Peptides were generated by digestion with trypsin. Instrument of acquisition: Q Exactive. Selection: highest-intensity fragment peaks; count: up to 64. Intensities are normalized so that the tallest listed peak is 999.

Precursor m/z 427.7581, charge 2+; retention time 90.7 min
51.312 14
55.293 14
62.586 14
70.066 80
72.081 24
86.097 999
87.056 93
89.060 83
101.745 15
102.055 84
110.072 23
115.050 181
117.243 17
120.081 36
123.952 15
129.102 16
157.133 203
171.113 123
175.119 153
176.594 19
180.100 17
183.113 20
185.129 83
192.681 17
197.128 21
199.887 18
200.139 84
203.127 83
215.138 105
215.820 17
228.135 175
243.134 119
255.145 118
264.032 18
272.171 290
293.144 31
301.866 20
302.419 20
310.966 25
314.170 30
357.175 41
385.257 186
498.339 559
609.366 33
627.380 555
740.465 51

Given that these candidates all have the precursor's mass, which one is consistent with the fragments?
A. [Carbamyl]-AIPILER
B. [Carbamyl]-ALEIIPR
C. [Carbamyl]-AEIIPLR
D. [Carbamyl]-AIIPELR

B ([Carbamyl]-ALEIIPR).

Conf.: probable, 85%
Interpreted peaks:
m/z 70.066: immonium P
m/z 86.097: immonium L/I
m/z 87.056: a1
m/z 102.055: immonium E
m/z 115.050: b1
m/z 175.119: y1
m/z 200.139: a2
m/z 215.138: int. LE-CO
m/z 228.135: b2
m/z 243.134: int. LE
m/z 255.145: y2-NH3
m/z 272.171: y2
m/z 357.175: b3
m/z 385.257: y3
m/z 498.339: y4
m/z 609.366: y5-H2O
m/z 627.380: y5
m/z 740.465: y6